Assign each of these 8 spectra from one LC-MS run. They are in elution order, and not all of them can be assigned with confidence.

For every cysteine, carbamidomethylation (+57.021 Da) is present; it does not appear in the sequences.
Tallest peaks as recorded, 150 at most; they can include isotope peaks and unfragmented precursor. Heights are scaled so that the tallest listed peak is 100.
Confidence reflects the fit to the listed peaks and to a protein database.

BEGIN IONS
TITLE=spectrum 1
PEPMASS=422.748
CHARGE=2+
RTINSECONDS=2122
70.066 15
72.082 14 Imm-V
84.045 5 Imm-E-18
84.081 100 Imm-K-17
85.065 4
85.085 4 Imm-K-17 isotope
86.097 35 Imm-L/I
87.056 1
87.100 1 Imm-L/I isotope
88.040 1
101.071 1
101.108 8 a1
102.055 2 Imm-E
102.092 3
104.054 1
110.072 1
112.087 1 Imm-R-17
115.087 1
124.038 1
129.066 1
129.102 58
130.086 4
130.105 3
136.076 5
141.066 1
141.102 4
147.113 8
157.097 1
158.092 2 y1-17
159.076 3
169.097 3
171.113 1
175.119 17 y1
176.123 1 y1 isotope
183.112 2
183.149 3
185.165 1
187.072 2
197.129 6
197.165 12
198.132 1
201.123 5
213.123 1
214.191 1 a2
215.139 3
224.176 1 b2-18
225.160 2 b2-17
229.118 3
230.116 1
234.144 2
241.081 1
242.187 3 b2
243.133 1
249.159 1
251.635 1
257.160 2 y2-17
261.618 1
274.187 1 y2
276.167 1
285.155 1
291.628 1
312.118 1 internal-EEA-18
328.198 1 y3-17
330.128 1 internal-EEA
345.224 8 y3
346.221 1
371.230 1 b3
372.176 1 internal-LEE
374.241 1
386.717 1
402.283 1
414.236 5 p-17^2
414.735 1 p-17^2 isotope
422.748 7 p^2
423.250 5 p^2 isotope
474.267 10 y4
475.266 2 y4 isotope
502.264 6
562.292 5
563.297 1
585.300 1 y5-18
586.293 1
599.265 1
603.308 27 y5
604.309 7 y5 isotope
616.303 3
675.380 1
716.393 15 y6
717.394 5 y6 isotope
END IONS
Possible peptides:
* KLEEAVR (very high, 99%)
Explained intensity: 61%

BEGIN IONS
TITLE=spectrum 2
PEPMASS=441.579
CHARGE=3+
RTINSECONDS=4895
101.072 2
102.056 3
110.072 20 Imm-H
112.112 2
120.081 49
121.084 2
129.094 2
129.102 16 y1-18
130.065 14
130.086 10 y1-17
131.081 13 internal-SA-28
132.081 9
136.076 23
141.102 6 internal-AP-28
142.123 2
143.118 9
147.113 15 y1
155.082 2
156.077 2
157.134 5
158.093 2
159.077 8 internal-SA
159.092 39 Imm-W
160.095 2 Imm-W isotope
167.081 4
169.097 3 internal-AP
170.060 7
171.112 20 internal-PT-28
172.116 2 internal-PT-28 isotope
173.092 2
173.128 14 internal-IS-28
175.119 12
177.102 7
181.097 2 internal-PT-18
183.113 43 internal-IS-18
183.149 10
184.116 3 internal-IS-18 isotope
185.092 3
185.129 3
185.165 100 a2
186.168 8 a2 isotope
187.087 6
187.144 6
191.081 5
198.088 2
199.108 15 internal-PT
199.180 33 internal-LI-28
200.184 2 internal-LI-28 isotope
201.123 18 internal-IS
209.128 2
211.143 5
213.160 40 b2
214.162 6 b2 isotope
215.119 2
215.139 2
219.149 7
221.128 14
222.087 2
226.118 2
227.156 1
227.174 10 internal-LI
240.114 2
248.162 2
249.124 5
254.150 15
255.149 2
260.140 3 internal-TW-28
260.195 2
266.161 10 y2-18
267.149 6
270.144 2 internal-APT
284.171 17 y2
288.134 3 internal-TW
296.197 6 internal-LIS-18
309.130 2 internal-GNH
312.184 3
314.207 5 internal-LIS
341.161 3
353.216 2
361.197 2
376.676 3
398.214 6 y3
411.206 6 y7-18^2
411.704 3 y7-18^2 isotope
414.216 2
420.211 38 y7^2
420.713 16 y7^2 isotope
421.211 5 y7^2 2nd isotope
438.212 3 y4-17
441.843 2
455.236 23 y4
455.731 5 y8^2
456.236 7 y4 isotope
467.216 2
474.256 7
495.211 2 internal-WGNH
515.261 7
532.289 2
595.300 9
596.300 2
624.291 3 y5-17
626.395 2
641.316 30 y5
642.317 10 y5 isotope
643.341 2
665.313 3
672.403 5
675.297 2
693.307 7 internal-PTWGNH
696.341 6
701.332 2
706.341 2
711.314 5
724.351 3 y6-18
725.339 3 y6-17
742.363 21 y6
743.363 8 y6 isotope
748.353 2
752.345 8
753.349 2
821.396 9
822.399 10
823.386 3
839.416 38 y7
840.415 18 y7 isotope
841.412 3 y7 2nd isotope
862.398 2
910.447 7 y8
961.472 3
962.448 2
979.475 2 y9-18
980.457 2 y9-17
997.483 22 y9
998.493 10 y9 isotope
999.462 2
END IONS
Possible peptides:
* VLISAPTWGNHK (very high, 99%)
Explained intensity: 67%

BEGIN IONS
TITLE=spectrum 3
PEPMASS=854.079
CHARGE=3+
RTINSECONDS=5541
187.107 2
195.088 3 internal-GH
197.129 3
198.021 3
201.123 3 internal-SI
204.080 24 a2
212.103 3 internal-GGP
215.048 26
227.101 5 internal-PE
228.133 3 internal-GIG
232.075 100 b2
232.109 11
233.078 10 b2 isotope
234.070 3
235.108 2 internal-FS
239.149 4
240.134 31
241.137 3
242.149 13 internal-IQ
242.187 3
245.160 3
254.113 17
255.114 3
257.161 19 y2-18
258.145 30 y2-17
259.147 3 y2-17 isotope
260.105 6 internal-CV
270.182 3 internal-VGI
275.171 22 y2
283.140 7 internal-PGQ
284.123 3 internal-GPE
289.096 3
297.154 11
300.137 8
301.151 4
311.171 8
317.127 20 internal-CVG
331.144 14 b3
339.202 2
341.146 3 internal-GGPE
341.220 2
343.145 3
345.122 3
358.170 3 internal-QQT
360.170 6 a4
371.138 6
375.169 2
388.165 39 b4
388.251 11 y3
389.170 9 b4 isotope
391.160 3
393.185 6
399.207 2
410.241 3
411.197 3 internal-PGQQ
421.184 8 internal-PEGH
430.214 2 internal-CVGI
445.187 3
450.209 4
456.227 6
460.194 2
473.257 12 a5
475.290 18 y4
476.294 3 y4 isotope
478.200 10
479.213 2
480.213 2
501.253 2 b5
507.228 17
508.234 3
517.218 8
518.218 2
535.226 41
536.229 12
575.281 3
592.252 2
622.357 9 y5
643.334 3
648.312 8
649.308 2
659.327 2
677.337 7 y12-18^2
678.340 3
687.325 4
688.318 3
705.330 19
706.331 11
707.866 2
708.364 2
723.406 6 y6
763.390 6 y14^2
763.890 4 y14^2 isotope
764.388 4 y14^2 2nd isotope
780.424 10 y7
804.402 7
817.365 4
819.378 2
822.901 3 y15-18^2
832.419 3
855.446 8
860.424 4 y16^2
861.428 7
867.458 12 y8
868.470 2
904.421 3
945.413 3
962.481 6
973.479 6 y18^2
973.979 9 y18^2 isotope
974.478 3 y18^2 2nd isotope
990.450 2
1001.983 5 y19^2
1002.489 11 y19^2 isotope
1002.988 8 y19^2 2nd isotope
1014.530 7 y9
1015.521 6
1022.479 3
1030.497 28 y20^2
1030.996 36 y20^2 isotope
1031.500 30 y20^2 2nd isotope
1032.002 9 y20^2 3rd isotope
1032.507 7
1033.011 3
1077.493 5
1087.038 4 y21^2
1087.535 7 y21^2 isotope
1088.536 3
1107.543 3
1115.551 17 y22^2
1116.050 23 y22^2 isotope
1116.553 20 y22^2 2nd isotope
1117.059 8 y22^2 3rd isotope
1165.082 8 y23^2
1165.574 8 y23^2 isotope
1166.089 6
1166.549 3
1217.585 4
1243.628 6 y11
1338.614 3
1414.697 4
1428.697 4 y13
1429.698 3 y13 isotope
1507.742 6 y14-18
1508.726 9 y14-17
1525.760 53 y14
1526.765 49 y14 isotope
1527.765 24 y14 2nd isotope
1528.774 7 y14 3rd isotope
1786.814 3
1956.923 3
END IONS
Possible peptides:
* ACVGIGGPEGHPGQQTFSGTFSIQK (very high, 99%)
Explained intensity: 66%

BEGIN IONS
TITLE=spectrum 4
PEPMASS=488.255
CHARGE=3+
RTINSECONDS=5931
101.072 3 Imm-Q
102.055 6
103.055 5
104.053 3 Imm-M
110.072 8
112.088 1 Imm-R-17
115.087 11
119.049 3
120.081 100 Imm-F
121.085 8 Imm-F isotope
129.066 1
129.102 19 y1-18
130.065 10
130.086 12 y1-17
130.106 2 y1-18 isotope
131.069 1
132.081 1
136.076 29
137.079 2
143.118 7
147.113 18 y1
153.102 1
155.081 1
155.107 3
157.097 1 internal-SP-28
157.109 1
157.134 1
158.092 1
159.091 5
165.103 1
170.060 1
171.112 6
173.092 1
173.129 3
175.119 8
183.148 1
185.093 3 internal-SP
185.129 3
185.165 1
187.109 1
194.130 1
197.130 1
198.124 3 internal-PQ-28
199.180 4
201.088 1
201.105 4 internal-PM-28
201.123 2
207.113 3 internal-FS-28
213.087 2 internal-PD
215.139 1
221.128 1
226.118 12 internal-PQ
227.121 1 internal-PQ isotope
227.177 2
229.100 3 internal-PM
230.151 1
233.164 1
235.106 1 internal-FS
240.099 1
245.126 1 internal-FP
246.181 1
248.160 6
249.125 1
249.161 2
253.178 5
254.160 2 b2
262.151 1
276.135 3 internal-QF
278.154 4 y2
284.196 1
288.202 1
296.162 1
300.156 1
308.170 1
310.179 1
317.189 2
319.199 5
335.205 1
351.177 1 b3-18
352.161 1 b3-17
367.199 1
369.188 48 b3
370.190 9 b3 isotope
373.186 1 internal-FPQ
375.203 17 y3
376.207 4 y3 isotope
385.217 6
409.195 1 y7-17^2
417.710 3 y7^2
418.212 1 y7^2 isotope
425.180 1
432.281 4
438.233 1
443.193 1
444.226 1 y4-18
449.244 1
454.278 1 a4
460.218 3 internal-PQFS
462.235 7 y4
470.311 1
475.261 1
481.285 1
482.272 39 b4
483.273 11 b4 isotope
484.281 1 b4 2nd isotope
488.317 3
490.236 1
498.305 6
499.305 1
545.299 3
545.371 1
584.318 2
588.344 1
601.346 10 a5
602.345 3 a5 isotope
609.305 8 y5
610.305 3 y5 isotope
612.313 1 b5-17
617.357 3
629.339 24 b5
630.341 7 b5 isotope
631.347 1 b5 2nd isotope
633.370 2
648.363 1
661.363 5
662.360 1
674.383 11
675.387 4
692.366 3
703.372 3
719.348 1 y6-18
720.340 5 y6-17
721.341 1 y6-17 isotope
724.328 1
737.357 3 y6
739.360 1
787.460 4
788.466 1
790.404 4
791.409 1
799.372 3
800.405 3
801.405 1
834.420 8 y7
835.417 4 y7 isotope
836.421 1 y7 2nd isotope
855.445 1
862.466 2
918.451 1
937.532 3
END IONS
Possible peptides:
* RPDIFPQFSPMK (very high, 99%)
Explained intensity: 62%
Probable second peptide in the scan: IRDLYEQLIATK (3+), giving y2 248.160, y3 319.199, b3 385.217, y4 432.281, b4 498.305, b5 661.363, b6 790.404

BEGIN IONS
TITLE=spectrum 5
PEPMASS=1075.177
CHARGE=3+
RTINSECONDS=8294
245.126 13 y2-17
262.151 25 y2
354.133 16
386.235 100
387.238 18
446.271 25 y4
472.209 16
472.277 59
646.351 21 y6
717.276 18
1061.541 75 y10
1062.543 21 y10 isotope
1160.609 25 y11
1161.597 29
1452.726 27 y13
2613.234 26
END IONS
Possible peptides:
* EVEDSELADVAAVSAGNNYEVGNMIAEALSR (low, 60%)

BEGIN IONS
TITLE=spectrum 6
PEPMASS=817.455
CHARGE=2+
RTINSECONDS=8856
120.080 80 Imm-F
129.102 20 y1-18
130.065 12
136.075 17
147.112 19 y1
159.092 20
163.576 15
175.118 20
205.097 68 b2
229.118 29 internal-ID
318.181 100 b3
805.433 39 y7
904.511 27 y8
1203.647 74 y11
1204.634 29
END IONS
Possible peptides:
* FGLIDAIVSSEELLK (high, 90%)
Explained intensity: 80%
Protein: Uncharacterized protein (LOC100780325, I1KIP9)
Protein positions: 177-191

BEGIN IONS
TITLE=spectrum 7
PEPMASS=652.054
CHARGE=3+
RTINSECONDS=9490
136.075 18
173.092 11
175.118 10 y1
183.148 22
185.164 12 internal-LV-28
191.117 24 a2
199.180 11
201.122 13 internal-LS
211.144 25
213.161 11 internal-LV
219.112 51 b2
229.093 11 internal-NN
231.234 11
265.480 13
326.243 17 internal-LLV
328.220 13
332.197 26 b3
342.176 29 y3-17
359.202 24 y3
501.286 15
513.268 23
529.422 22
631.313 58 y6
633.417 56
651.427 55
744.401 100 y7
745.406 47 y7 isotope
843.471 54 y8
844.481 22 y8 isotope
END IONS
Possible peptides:
* AFLLVLLNNLVLSNAPSR (high, 90%)
Explained intensity: 63%

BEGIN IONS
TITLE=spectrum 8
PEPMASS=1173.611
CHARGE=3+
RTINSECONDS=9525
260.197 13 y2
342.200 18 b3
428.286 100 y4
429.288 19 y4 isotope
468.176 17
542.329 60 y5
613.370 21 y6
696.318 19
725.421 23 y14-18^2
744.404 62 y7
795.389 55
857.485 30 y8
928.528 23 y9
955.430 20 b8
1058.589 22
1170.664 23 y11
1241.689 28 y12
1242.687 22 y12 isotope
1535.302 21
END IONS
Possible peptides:
* DLLSSYEFPGDDTPIVSGSALLALEALMANPAIK (high, 90%)
Explained intensity: 77%
Protein: Elongation factor Tu, chloroplastic (TUFA, Q43467)
Protein positions: 226-259

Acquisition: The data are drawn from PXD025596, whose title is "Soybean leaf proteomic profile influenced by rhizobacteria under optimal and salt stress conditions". Sampled organism(s): Glycine max. The sample: material: leaf; setting: growth chamber, vermiculite; time: 28 days after planting. Protease: trypsin. Which instrument? Q Exactive HF.